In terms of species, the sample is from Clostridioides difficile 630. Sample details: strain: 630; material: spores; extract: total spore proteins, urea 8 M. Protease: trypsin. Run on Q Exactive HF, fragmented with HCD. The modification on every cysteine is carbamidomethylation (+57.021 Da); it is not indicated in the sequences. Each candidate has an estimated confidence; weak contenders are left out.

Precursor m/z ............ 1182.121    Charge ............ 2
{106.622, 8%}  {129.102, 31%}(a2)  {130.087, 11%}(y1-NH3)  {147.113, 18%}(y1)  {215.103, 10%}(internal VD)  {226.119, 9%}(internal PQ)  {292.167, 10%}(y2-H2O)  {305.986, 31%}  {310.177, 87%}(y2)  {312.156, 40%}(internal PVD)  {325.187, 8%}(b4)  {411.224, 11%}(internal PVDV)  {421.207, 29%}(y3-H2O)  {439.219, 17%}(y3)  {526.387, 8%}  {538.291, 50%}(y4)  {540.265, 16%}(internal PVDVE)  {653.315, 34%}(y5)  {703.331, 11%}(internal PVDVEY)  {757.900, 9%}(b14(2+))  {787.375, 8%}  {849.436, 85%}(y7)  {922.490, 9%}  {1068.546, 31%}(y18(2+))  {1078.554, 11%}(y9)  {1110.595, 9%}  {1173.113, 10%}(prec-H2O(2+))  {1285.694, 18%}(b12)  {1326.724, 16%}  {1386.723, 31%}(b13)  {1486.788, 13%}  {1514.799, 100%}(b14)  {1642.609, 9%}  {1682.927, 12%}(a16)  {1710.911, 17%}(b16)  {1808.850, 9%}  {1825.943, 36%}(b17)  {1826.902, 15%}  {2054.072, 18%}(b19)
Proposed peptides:
#1 VGAPQVAYRETITQPVDVEYK, 99%
PTMs: none
Formula: C106H167N27O34
Protein match: Elongation factor G (fusA, Q18CF4)
Protein positions: 473-493
Organism: Clostridioides difficile
Stretches of unproven order: V1-A3, Q5-I12, P15-V16